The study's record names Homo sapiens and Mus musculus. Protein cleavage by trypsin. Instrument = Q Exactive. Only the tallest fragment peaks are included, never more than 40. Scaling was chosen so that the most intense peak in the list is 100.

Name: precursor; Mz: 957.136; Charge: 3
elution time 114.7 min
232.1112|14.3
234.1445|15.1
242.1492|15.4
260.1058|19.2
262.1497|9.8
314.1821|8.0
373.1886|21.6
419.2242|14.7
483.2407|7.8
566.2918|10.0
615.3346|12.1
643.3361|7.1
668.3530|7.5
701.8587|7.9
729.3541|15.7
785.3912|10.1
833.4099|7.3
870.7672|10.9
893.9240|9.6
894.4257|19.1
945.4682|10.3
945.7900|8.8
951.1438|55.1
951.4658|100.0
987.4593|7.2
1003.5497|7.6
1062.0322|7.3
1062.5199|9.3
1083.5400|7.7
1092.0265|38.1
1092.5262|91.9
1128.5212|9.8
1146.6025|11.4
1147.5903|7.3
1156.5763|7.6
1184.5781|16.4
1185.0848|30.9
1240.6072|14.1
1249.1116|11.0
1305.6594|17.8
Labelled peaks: 234.14 = y2, 419.22 = y4, 566.29 = y5, 729.35 = y6, 894.43 = y15(2+), 987.46 = y17(2+), 1092.53 = y19(2+), 1156.58 = y20(2+), 1185.08 = y21(2+), 1249.11 = y22(2+), 1305.66 = y23(2+), 870.77 = y23(3+), 260.11 = b2, 373.19 = b3, 1240.61 = y22-NH3(2+), 483.24 = b4-H2O, 668.35 = b6-H2O, 833.41 = b15-NH3(2+), 1062.03 = b19-H2O(2+), 1062.52 = b19-NH3(2+), 232.11 = a2, 951.14 = parent-H2O(3+), 951.47 = parent-NH3(3+), 242.15 = internal LQ, 314.18 = internal QGK
Possible sequences:
  QMLQGKPLADTMRPDTLQ[+0.9840]DYFGQSK | more likely than not
Precursor neutral mass: 2868.386 Da